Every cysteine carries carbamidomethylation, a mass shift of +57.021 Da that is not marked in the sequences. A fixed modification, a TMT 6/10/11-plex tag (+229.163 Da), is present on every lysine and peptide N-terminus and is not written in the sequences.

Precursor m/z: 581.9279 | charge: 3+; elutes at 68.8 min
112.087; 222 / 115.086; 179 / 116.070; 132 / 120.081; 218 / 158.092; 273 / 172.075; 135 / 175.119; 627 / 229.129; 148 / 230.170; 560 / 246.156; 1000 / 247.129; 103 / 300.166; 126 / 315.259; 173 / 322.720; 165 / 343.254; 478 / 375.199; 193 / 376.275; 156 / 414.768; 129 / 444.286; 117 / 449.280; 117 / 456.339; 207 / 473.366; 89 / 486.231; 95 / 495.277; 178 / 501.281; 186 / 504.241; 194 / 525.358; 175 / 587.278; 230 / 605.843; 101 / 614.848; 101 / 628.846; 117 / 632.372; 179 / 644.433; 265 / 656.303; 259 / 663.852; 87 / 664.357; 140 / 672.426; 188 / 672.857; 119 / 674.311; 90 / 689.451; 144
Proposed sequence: LLS[Phospho]FRS[Phospho]M[Oxidation]EEAR, probability 99%
Modifications: phosphorylation on S3, phosphorylation on S6 and oxidation on M7
Chemical formula: C65[13C]4H117N18[15N]O27P2S
Error: -2.8 ppm
Cleavages seen: 6 of 10
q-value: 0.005
Source protein: Zinc finger ZZ-type and EF-hand domain-containing protein 1 (ZZEF1, O43149)
Protein positions: 1535-1545
Protein's organism: Homo sapiens
Precursor neutral mass: 1742.762 Da
Fragment annotation:
Imm-R-NH3	112.087
Imm-F	120.081
y_1-NH3+	158.092
y_1+	175.119
y_2-NH3+	229.129
cleaved tag	230.170
y_2+	246.156
a_1+	315.259
b_1+	343.254
y_3+	375.199
b_5-H3PO4++	414.768
b_2+	456.339
y_4-H2O+	486.231
y_4+	504.241
b_3-H3PO4+	525.358
y_5-CH4SO+	587.278
b_4-H3PO4+	672.426

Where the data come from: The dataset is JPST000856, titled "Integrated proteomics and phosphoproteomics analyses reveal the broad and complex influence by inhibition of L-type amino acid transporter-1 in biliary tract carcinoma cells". The sample derives from Homo sapiens. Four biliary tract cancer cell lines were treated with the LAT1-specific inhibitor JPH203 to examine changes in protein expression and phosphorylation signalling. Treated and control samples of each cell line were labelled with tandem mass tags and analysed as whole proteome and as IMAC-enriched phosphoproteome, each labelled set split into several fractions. Recorded for this sample: strain: KKU-100; material: biliary tract cancer cells; extract: IMAC phosphopeptide enrichment. The proteins underwent trypsin digestion. The experiment used Q Exactive as its mass spectrometer.